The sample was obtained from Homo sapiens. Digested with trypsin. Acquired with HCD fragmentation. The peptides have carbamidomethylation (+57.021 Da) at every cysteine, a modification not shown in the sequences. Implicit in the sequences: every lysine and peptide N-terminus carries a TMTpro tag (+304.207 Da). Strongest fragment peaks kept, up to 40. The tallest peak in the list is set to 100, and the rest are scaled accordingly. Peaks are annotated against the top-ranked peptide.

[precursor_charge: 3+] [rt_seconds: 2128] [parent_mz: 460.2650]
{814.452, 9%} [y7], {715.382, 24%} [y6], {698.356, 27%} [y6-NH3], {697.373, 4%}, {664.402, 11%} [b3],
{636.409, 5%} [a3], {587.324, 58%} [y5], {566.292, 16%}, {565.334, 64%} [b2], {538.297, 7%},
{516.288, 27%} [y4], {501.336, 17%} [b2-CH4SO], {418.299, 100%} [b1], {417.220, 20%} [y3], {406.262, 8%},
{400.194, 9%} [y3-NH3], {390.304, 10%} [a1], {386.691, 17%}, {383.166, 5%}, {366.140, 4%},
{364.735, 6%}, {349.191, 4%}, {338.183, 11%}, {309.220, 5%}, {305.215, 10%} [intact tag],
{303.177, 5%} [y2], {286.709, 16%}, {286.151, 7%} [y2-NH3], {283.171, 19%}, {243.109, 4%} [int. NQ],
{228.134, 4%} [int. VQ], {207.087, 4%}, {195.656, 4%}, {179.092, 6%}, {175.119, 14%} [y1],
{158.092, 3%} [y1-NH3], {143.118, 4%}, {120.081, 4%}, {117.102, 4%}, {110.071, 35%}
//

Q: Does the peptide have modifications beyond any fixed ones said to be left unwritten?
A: Yes, list oxidation on M2.

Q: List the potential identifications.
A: LM[+15.9949]VQAVNQR 99%

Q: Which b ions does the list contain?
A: b1, b2 and b3.

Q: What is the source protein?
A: Palladin (PALLD, Q8WX93), residues 1090 to 1098.

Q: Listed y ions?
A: y1, y2, y3, y4, y5, y6 and y7.